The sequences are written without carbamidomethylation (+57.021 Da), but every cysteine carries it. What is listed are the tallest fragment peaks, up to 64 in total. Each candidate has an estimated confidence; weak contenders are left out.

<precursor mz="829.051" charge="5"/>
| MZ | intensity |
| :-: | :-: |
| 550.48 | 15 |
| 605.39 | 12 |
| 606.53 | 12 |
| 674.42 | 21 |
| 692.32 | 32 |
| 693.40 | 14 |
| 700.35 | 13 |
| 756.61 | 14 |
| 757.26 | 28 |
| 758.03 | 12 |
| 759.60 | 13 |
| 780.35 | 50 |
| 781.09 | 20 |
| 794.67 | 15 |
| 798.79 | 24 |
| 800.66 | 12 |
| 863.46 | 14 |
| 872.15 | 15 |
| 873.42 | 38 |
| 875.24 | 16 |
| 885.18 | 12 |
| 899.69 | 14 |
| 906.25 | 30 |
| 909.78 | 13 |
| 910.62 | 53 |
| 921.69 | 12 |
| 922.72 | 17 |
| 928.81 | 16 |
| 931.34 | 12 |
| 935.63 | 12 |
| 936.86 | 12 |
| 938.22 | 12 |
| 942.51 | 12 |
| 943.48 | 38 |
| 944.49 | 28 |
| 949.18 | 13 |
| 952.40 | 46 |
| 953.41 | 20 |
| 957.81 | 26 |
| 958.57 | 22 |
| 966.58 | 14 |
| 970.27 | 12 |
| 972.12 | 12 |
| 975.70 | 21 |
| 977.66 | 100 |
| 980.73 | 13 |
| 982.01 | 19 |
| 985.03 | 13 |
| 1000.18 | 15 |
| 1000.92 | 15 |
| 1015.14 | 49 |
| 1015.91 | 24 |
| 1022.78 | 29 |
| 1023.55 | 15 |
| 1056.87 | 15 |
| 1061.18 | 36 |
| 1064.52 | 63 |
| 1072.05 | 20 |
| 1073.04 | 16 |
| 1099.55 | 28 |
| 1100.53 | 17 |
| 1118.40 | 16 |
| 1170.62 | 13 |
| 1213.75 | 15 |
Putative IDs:
#1 DRGYISPYFITDVKSQKVEFENPLILLSEKKVSAVQ | 99%
Mods: none | Molecular formula: C190H302N46O57 | Theoretical neutral mass: 4140.2147 Da | Matched intensity: 36% | Bond coverage: 10 of 35 | From protein: Heat shock protein 60, mitochondrial (hsp60, Q09864) | Neutral mass: 4140.219 Da | Stretches of unproven order: D1-I5, P7-Y8, T11-K17, E19-N22, P23-L27, S28-E29, K30-Q36
Peak annotations:
550.48 b9^2
605.39 b5
692.32 b6
693.40 b6 13C
759.60 y7
873.42 b22^3
943.48 b24^3 or y25^3
952.40 b8
953.41 b8 13C
975.70 y9
977.66 y26^3
1000.18 b17^2
1015.14 y27^3
1022.78 y18^2
1072.05 y19^2
1099.55 b9
1100.53 b9 13C

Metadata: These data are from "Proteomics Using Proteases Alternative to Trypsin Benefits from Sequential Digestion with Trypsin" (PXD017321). organism=Schizosaccharomyces pombe OY26. Sample conditions: strain: oy26; material: whole cell lysate; extract: in-gel digest with AspN. The protease used was Asp-N. Spectra were acquired by CID fragmentation; the instrument was LTQ Orbitrap Elite. Fragment masses are of low resolution, good to about 0.5 m/z.